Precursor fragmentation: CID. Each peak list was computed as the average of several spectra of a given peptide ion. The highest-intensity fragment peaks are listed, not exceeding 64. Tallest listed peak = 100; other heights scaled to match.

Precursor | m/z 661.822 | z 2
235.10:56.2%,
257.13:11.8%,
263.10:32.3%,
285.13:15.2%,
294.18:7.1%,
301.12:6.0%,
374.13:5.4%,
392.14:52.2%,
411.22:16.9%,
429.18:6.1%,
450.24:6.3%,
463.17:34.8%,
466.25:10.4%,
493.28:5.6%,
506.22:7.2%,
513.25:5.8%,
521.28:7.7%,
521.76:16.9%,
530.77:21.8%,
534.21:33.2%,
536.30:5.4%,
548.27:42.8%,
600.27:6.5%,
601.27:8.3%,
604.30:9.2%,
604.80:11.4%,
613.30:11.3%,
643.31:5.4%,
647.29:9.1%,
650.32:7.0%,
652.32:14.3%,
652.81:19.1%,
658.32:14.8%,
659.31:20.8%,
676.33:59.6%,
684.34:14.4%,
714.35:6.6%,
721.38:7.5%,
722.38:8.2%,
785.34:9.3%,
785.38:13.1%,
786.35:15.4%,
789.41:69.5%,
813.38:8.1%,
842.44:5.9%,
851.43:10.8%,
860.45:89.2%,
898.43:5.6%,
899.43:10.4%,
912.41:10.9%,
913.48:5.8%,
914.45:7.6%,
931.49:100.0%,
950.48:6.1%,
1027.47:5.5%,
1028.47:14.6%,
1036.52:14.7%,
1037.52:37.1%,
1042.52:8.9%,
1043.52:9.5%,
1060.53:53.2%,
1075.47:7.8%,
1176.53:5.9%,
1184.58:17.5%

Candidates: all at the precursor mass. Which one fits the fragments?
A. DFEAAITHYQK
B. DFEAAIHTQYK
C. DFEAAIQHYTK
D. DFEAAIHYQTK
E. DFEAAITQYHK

Choice C (DFEAAIQHYTK). Matched b and y ions per candidate: 14 for A, 14 for B, 17 for C, 15 for D and 14 for E.

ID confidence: 99%
Explained peaks: a2 (235.10) | b2 (263.10) | HY internal (301.12) | b3-H2O (374.13) | b3 (392.14) | y3 (411.22) | QHY internal (429.18) | AIQH internal (450.24) | b4 (463.17) | y8++ (466.25) | a5 (506.22) | y9-H2O++ (521.76) | y9++ (530.77) | b5 (534.21) | y4 (548.27) | y10++ (604.30) | y10++ M+1 (604.80) | b6 (647.29) | precursor-H2O++ (652.81) | y5-H2O (658.32) | y5-NH3 (659.31) | y5 (676.33) | y6 (789.41) | y7-H2O (842.44) | y7 (860.45) | b8 (912.41) | y8-H2O (913.48) | y8-NH3 (914.45) | y8 (931.49) | y9-H2O (1042.52) | y9-H2O M+1 (1043.52) | y9 (1060.53) | b9 (1075.47)